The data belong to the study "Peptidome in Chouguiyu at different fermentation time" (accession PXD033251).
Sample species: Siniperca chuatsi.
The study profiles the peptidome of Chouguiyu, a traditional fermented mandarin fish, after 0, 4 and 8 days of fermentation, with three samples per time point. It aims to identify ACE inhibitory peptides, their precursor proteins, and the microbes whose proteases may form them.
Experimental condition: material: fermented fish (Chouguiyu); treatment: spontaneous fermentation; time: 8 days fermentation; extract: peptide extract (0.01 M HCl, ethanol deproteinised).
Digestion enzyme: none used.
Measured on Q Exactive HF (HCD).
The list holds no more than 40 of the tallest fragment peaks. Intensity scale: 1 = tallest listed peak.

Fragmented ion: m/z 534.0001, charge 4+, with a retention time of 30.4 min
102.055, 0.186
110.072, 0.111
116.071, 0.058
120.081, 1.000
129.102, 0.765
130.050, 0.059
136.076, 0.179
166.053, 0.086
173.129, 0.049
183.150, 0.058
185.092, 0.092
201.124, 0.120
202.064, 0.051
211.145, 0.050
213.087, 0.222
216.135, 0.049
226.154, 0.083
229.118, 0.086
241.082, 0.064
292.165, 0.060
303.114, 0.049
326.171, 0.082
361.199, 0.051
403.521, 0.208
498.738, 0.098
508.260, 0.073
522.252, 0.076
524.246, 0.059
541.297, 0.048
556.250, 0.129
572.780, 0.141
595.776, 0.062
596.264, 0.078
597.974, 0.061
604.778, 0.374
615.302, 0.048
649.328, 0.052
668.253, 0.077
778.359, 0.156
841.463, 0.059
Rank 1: YKVEEEFPDLSKHNNHM[Oxidation] (98%)
Modifications: oxidation on M17
Theoretical neutral mass: 2131.9633 Da
Backbone bonds with an ion: 8 of 16
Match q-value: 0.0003
Measured neutral mass: 2131.971 Da
Order not fixed by the main ion series: Y1-K2, V3-E6, L10-K12, H13-N15
Marked peaks: 102.06 is imm(E) | 110.07 is imm(H) | 120.08 is imm(F) | 136.08 is imm(Y) | 166.05 is y1 | 173.13 is int(LS-28) | 185.09 is int(PD-28) | 201.12 is int(LS) | 213.09 is int(PD) | 216.14 is int(SK) | 229.12 is int(VE) | 292.17 is b2 | 303.11 is y2 | 326.17 is int(PDL) | 403.52 is y10^3+ | 498.74 is y8^2+ | 541.30 is int(PDLSK) | 556.25 is y9^2+ | 572.78 is y10-64^2+ | 595.78 is y10-18^2+ | 596.26 is y10-17^2+ | 604.78 is y10^2+ | 668.25 is y5 | 778.36 is b6